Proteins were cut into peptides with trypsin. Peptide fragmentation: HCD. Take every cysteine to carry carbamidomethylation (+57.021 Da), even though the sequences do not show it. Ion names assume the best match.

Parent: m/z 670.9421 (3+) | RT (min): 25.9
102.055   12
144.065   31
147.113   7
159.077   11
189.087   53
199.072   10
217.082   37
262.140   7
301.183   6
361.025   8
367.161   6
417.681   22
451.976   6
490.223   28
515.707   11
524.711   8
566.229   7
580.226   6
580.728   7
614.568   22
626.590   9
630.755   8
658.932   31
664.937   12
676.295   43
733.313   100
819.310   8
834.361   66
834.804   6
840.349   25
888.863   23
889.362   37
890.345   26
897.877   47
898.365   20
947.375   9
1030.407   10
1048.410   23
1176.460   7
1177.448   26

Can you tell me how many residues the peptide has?
The peptide has 19 residues.

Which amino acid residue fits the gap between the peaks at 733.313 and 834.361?
The two peaks differ by 101.048; this matches threonine (T), residue mass 101.048.

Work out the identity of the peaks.
147.113,y1 +K
262.140,y2 +D
490.223,y4 +NN
676.295,y6 +GE
733.313,y7 +G
367.161,y7^2+
834.361,y8 +T
417.681,y8^2+
840.349,y16^2+
897.877,y17^2+ +D
217.082,b2 +DT
819.310,b7
890.345,b8 +A
947.375,b9 +G
1048.410,b10 +T
524.711,b10^2+
1177.448,b11 +E
888.863,y17-18^2+
889.362,y17-17^2+
199.072,b2-18
1030.407,b10-18
515.707,b10-18^2+
580.226,b11-18^2+
580.728,b11-17^2+
630.755,b12-18^2+
189.087,a2
664.937,prec-18^3+
159.077,GT internal
102.055,immonium E

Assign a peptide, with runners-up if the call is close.
1. DTDSDREAGTETGGENNDK (confidence 99%)

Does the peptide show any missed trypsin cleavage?
1 in total, after R6.

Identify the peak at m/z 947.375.
mz=947.375; ion=b9; description=the first 9 residues (DTDSDREAG), charge 1+

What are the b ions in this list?
b2, b7, b8, b9, b10 and b11.